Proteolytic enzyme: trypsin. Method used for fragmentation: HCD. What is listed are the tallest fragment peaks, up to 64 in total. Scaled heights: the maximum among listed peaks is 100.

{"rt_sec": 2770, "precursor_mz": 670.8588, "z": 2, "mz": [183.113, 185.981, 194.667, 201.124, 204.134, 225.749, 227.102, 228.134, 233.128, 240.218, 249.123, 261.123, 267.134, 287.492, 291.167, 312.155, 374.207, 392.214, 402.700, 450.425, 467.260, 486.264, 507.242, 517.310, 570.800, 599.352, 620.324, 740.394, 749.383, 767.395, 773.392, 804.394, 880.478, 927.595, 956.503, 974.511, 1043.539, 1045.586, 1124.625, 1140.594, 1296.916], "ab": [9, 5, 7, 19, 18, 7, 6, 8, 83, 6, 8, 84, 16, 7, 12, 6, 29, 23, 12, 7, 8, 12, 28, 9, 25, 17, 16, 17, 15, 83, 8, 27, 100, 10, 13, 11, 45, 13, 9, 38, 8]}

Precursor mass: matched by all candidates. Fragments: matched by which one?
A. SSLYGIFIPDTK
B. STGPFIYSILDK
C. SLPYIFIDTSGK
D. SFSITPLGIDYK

The peptide is SLPYIFIDTSGK (C).

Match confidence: almost certain
Peak identities: 204.13 y2; 291.17 y3; 392.21 y4; 507.24 y5; 620.32 y6; 767.40 y7; 880.48 y8; 1043.54 y9; 1140.59 y10; 570.80 y10(2+); 201.12 b2; 374.21 y4-18; 749.38 y7-18; 183.11 b2-18; 233.13 PY-28 internal; 261.12 PY internal